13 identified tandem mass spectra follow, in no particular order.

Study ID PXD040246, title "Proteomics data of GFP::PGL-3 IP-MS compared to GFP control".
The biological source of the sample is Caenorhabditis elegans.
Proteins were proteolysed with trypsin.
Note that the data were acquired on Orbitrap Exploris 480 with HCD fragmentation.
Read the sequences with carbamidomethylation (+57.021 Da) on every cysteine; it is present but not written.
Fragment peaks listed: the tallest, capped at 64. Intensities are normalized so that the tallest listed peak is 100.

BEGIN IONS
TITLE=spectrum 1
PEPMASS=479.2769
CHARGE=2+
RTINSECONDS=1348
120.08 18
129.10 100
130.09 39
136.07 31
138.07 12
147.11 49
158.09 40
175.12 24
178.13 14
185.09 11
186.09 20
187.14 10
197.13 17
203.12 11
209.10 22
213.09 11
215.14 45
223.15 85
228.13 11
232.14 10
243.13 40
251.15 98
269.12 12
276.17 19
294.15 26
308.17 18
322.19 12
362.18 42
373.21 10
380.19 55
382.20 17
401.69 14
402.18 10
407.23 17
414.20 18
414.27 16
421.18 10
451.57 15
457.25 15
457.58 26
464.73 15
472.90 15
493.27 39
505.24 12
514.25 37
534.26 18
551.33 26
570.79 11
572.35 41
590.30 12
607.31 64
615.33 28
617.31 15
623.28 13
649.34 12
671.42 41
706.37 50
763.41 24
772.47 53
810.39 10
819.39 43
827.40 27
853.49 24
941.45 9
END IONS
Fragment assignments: 175.12 -> y1 +R, 572.35 -> y5, 671.42 -> y6 +V, 772.47 -> y7 +T, 186.09 -> b2 +NA, 269.12 -> b3-H2O, 158.09 -> a2
Call: NATVNAVIR (90%)
Formula: C40H72N14O13

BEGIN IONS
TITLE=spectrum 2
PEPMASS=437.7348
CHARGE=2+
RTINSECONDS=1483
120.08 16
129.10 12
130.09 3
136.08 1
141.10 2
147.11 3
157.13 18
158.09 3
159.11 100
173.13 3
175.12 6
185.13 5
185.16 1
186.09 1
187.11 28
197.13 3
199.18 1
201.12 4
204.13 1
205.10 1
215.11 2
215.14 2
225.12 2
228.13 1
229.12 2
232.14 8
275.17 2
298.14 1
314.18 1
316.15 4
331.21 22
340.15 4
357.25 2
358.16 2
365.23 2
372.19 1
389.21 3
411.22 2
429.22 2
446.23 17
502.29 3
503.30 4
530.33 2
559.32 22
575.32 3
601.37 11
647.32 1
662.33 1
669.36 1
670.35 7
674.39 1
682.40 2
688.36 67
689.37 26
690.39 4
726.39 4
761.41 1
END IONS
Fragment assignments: 175.12 -> y1 +R, 232.14 -> y2 +G, 331.21 -> y3 +V, 446.23 -> y4 +D, 559.32 -> y5 +L, 688.36 -> y6 +E, 187.11 -> b2 +SV, 316.15 -> b3 +E, 158.09 -> y1-NH3, 215.11 -> y2-NH3, 314.18 -> y3-NH3, 670.35 -> y6-H2O, 298.14 -> b3-H2O, 411.22 -> b4-H2O, 159.11 -> a2, 429.22 -> precursor-NH3^2+, 201.12 -> int VE-CO, 229.12 -> int VE, 340.15 -> int ELD-H2O, 358.16 -> int ELD
Call: SVELDVGR (99%)
Formula: C36H63N11O14

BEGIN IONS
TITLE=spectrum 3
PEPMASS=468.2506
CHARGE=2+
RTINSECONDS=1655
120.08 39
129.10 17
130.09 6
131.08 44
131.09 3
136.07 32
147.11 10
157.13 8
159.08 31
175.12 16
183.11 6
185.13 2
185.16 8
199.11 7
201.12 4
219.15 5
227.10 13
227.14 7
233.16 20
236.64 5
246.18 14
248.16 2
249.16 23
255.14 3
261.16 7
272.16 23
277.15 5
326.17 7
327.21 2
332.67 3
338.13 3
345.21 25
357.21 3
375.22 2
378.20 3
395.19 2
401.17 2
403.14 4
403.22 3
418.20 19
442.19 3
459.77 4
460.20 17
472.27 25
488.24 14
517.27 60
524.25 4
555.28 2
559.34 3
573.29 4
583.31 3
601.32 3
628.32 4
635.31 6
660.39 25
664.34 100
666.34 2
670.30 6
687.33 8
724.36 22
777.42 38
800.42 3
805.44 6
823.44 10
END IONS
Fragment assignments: 175.12 -> y1 +R, 418.20 -> y3 +NE, 517.27 -> y4 +V, 664.34 -> y5 +F, 332.67 -> y5^2+, 777.42 -> y6 +L, 159.08 -> b2 +SA, 131.08 -> a2, 157.13 -> int AL-CO, 185.13 -> int AL, 233.16 -> int LF-CO, 261.16 -> int LF, 120.08 -> imm(F)
Call: SALFVNER (99%)
Formula: C41H66N12O13

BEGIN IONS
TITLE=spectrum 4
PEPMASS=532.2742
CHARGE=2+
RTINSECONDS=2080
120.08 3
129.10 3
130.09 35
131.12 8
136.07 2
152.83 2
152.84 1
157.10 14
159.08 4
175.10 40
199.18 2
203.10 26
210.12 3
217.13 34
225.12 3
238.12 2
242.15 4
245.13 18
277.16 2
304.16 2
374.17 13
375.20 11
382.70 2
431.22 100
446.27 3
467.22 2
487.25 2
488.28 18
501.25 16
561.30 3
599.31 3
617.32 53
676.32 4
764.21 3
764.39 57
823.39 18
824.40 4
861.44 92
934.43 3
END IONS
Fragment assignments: 304.16 -> y2 +ER, 375.20 -> y3 +A, 488.28 -> y4 +I, 617.32 -> y5 +E, 764.39 -> y6 +F, 382.70 -> y6^2+, 861.44 -> y7 +P, 431.22 -> y7^2+, 203.10 -> b2 +TT, 599.31 -> y5-H2O, 175.10 -> a2, 217.13 -> int PF-CO, 245.13 -> int PF, 374.17 -> int PFE, 487.25 -> int PFEI, 120.08 -> imm(F)
Call: TTPFEIAER (99%)
Formula: C47H74N12O16

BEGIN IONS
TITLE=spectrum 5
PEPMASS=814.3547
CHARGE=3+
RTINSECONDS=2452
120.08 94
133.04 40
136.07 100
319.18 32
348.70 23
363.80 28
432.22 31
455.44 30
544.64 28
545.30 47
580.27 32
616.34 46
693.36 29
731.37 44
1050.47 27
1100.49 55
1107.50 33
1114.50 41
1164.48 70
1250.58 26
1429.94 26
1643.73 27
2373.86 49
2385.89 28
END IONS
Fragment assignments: 432.22 -> y3 +QER, 545.30 -> y4 +L, 616.34 -> y5 +A, 731.37 -> y6 +D, 1164.48 -> y10, 580.27 -> b5, 693.36 -> b6 +L, 1114.50 -> b9 +CNF, 120.08 -> imm(F), 133.04 -> imm(C(cam)), 136.07 -> imm(Y)
Call: EHLAELCNFYGNDM(ox)DALQER (90%)
Formula: C102H153N29O37S2

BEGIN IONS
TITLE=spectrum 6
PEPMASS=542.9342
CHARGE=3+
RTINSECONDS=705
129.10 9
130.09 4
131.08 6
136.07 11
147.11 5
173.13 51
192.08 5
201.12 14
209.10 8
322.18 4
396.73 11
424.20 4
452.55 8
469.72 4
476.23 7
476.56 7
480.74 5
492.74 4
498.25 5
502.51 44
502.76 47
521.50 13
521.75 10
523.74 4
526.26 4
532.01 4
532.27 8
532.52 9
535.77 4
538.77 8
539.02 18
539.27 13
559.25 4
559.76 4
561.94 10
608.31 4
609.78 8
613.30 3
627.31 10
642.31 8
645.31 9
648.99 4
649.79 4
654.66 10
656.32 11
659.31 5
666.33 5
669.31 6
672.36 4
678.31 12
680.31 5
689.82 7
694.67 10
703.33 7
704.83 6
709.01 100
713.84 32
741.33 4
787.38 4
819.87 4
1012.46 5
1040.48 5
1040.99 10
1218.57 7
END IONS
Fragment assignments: 147.11 -> y1 +K, 424.20 -> y6^2+, 1218.57 -> y9 +LEE, 609.78 -> y9^2+, 678.31 -> y10^2+ +H, 452.55 -> y10^3+, 713.84 -> y11^2+ +A, 476.23 -> y11^3+, 201.12 -> b2 +TV, 659.31 -> b11^2+, 129.10 -> y1-H2O, 130.09 -> y1-NH3, 669.31 -> y10-H2O^2+, 704.83 -> y11-H2O^2+, 173.13 -> a2, 322.18 -> int AHL, 136.07 -> imm(Y), 476.56 -> y11^3+ isotope
Call: TVAHLEEERDHYK (99%)
Formula: C70H107N21O24

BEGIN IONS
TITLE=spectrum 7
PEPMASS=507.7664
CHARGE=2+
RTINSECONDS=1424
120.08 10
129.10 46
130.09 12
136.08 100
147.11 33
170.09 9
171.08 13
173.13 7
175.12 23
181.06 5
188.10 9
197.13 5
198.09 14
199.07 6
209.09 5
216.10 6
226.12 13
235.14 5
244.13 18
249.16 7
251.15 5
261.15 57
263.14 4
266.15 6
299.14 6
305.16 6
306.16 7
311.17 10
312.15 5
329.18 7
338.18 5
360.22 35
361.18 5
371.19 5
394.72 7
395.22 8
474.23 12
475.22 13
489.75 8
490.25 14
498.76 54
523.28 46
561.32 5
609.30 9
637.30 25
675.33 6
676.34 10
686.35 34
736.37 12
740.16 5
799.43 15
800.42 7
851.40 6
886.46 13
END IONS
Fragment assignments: 147.11 -> y1 +K, 261.15 -> y2 +N, 360.22 -> y3 +V, 523.28 -> y4 +Y, 686.35 -> y5 +Y, 799.43 -> y6 +L, 886.46 -> y7 +S, 216.10 -> b2 +QS, 329.18 -> b3 +L, 129.10 -> y1-H2O, 130.09 -> y1-NH3, 244.13 -> y2-NH3, 198.09 -> b2-H2O, 199.07 -> b2-NH3, 311.17 -> b3-H2O, 312.15 -> b3-NH3, 474.23 -> b4-H2O, 475.22 -> b4-NH3, 637.30 -> b5-H2O, 736.37 -> b6-H2O, 851.40 -> b7-NH3, 188.10 -> a2, 498.76 -> precursor-H2O^2+, 235.14 -> int YV-CO, 263.14 -> int YV, 136.08 -> imm(Y)
Call: QSLYYVNK (99%)
Formula: C47H71N11O14

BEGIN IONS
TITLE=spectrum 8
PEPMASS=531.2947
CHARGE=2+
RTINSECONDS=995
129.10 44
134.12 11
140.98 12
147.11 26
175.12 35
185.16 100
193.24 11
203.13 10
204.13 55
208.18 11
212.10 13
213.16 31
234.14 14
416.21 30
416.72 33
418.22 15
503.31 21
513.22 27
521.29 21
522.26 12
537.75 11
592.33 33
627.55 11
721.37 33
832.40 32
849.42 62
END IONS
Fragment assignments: 147.11 -> y1 +K, 234.14 -> y2 +S, 521.29 -> y5 +SSI, 592.33 -> y6 +A, 721.37 -> y7 +E, 849.42 -> y8 +Q, 213.16 -> b2 +LV, 129.10 -> y1-H2O, 832.40 -> y8-NH3, 416.21 -> y8-H2O^2+, 185.16 -> a2, 416.72 -> y8-H2O^2+ isotope
Call: LVQEASSISK (99%)
Formula: C45H80N12O17

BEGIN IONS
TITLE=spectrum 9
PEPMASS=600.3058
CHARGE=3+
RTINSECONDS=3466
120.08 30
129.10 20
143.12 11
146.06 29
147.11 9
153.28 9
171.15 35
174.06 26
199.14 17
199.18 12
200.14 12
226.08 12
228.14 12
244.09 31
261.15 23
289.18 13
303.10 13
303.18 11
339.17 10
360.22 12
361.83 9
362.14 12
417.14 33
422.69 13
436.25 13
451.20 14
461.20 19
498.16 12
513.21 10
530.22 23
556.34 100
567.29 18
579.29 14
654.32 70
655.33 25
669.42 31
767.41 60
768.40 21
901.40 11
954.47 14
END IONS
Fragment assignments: 147.11 -> y1 +K, 289.18 -> y3 +AA, 436.25 -> y4 +F, 567.29 -> y5 +M, 654.32 -> y6 +S, 767.41 -> y7 +L, 199.14 -> b2 +VV, 461.20 -> b4 +M(ox)D, 129.10 -> y1-H2O, 200.14 -> y2-H2O, 901.40 -> b10-H2O, 171.15 -> a2, 120.08 -> imm(F)
Call: VVM(ox)DVGSGTGILSMFAAK (90%)
Formula: C78H131N19O25S2

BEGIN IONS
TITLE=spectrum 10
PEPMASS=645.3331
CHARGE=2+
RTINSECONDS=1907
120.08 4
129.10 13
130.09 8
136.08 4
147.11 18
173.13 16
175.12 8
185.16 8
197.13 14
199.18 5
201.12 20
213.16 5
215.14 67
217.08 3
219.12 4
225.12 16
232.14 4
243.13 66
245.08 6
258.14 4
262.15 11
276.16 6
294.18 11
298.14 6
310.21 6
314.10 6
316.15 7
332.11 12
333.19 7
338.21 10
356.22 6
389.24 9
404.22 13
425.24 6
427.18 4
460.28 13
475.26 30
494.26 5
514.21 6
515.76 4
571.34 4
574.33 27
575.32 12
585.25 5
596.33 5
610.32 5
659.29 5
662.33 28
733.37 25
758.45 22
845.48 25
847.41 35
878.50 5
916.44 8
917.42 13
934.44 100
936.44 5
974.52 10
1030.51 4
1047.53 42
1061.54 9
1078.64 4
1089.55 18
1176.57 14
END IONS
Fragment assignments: 175.12 -> y1 +R, 232.14 -> y2 +G, 333.19 -> y3 +T, 404.22 -> y4 +A, 475.26 -> y5 +A, 574.33 -> y6 +V, 758.45 -> y8 +LA, 845.48 -> y9 +S, 974.52 -> y10 +E, 1089.55 -> y11 +D, 201.12 -> b2 +LS, 316.15 -> b3 +D, 298.14 -> b3-H2O, 427.18 -> b4-H2O, 514.21 -> b5-H2O, 173.13 -> a2, 314.10 -> int SDE-H2O, 332.11 -> int SDE
Call: LSDESLAVAATGR (90%)
Formula: C53H92N16O21
Probable second peptide in the scan: ELISNASDALEK (2+, m/z 645.33): 147.11 -> y1, 243.13 -> b2, 276.16 -> y2, 356.22 -> b3, 389.24 -> y3, 460.28 -> y4, 662.33 -> y6, 733.37 -> y7, 847.41 -> y8, 934.44 -> y9, 1047.53 -> y10

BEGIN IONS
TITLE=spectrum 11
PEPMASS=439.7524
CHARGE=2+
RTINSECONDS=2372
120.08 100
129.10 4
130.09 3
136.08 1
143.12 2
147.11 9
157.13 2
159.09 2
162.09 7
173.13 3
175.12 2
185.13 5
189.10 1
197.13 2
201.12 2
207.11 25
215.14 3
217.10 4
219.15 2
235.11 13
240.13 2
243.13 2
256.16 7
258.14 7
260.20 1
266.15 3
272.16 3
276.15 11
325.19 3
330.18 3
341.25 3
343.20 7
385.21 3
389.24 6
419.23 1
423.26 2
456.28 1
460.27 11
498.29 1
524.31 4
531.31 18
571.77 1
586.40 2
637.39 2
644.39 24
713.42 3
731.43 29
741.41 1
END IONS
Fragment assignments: 147.11 -> y1 +K, 276.15 -> y2 +E, 389.24 -> y3 +I, 460.27 -> y4 +A, 531.31 -> y5 +A, 644.39 -> y6 +L, 731.43 -> y7 +S, 235.11 -> b2 +FS, 419.23 -> b4 +LA, 129.10 -> y1-H2O, 130.09 -> y1-NH3, 258.14 -> y2-H2O, 713.42 -> y7-H2O, 217.10 -> b2-H2O, 330.18 -> b3-H2O, 207.11 -> a2, 157.13 -> int LA-CO, 173.13 -> int SL-CO, 185.13 -> int LA, 201.12 -> int SL, 215.14 -> int IE-CO, 243.13 -> int IE, 256.16 -> int LAA, 272.16 -> int SLA, 343.20 -> int SLAA, 385.21 -> int AAIE, 120.08 -> imm(F)
Call: FSLAAIEK (99%)
Formula: C41H67N9O12

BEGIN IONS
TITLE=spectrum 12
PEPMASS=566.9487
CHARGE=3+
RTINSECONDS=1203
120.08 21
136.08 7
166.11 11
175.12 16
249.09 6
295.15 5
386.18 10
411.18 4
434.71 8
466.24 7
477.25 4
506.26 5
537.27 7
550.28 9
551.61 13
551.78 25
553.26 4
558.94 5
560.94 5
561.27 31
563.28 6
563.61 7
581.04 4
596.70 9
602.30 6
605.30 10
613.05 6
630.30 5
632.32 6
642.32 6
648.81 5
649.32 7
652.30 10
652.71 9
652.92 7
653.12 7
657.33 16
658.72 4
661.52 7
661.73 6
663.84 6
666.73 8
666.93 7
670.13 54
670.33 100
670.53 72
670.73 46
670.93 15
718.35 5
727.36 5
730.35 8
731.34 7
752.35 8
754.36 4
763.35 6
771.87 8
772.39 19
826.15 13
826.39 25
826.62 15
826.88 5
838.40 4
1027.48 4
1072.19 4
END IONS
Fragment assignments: 175.12 -> y1 +R, 166.11 -> y2^2+ +R, 295.15 -> y4^2+ +EE, 718.35 -> y5 +E, 657.33 -> y10^2+, 386.18 -> b3 +NRD, 630.30 -> b5 +PF, 731.34 -> b6 +T, 434.71 -> b7^2+ +H, 648.81 -> y10-NH3^2+, 602.30 -> a5, 560.94 -> precursor-H2O^3+, 561.27 -> precursor-NH3^3+, 120.08 -> imm(F)
Call: NRDPFTHLEEERR (99%)
Formula: C71H111N25O24

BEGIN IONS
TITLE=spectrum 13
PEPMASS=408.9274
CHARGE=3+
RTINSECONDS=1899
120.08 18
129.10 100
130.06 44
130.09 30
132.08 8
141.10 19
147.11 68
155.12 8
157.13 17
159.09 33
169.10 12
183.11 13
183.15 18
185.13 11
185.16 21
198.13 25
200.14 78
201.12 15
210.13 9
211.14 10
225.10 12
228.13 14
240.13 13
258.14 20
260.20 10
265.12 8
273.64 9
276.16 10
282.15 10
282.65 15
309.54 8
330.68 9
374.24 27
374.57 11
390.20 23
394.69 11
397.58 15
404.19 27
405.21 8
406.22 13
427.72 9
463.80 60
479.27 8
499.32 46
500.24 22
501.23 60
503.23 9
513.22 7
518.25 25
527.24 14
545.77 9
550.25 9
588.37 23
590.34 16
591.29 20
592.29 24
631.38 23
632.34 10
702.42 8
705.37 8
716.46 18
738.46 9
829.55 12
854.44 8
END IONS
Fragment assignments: 147.11 -> y1 +K, 260.20 -> y2 +I, 588.37 -> y6, 716.46 -> y7 +K, 829.55 -> y8 +L, 463.80 -> y9^2+ +P, 309.54 -> y9^3+, 499.32 -> y10^2+ +A, 228.13 -> b2 +NI, 129.10 -> y1-H2O, 130.09 -> y1-NH3, 200.14 -> a2, 240.13 -> int ASV-H2O, 258.14 -> int ASV
Call: NIAPLKASVAIK (99%)
Formula: C56H101N15O15